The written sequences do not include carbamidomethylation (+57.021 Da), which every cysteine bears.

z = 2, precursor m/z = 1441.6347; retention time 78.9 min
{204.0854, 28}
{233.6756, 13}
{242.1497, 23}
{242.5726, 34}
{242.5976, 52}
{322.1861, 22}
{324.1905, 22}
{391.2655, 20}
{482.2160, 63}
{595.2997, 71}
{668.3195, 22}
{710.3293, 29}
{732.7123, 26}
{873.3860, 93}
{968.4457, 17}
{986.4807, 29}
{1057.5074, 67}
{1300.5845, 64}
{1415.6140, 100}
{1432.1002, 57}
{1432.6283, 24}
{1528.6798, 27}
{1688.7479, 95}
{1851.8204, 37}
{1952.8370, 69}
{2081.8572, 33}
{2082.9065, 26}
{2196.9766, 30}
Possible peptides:
1. QLVENTDETYCIDNEALYDICFR with an M+1 precursor - good, 85%
2. other - speculative, 15%
Elemental formula: C123H185N31O45S2 | Calculated monoisotopic mass: 2880.2582 Da | Bonds covered: 15 of 22 | Order taken from the database: Q1-L2, V3-D7, N14-E15, F22-R23
Assignments:
1415.6140,y11
1688.7479,y13
873.3860,y6
595.2997,y4
1952.8370,y15
1057.5074,y8
1300.5845,y10
482.2160,y3
1851.8204,y14
2081.8572,y16
710.3293,y5
986.4807,y7
1528.6798,y12
1432.6283,precursor-NH3 2+
242.1497,b2
322.1861,y2
668.3195,b6-NH3
324.1905,b3-NH3

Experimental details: Sample from Homo sapiens. Sample details: strain: HCA2-hTert; material: primary fibroblasts; genotype: ATG7 knockout; treatment: heavy SILAC labeling (13C6 Arg, 13C6 Lys); time: 2 days of labeling; medium: SILAC MEM with 15% dialyzed FBS; setting: confluent quiescent culture. These are HCD spectra.